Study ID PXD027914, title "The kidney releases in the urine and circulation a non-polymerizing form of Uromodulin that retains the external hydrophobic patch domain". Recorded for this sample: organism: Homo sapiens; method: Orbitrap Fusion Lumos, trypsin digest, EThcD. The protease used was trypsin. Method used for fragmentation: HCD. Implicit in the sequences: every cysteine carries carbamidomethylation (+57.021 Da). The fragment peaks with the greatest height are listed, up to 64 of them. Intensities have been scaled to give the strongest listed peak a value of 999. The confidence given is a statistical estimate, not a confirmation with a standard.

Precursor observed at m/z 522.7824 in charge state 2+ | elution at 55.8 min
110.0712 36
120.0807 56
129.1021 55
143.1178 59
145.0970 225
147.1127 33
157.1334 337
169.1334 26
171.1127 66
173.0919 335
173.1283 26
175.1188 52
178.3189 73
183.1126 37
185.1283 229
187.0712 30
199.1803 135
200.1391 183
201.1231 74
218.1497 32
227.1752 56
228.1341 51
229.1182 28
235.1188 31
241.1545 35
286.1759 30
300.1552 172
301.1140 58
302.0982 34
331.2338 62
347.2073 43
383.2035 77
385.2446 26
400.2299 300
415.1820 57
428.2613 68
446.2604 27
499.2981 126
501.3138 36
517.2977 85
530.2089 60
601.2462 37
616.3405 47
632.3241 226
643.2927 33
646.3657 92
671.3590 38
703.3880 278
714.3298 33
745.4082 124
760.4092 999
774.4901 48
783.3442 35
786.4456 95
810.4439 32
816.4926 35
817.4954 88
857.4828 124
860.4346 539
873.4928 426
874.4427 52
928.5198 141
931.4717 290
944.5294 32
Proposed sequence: LADIDADLAK
Estimated probability: 99%
Formula: C45H77N11O17 | Calculated mass: 1043.5499 Da | Intensity explained: 35% | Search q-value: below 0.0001
What each peak is: 147.11 -> y1 | 218.15 -> y2 | 331.23 -> y3 | 446.26 -> y4 | 517.30 -> y5 | 632.32 -> y6 | 745.41 -> y7 | 860.43 -> y8 | 931.47 -> y9 | 185.13 -> b2 | 300.16 -> b3 | 714.33 -> b7 | 129.10 -> y1-18 | 200.14 -> y2-18 | 201.12 -> y2-17 | 157.13 -> a2 | 302.10 -> int DAD | 415.18 -> int ADID
Looks chimeric with: TALGGFVPQR (2+), giving 173.09 -> b2 | 175.12 -> y1 | 286.18 -> b3 | 400.23 -> y3 | 499.30 -> y4 | 646.37 -> y5 | 703.39 -> y6 | 760.41 -> y7 | 873.49 -> y8 | 944.53 -> y9